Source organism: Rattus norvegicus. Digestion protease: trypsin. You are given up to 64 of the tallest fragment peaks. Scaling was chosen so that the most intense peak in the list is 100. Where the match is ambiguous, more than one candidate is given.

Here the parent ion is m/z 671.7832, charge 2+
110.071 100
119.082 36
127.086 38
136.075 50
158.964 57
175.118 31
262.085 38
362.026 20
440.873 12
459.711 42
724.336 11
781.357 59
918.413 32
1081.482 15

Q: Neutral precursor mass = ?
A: 1341.552 Da, calculated as (m/z − 1.00728) × 2.

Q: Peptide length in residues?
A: Peptide length = 11 residues.

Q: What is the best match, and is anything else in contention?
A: TC(+57.02)YHGNGQSYR
Conf.: very strong, 99%
Also possible: none found

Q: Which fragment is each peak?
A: y1 at 175.118; y6 at 724.336; y7 at 781.357; y8 at 918.413; y8 2+ at 459.711; y9 at 1081.482; b2 at 262.085; imm H at 110.071; imm Y at 136.075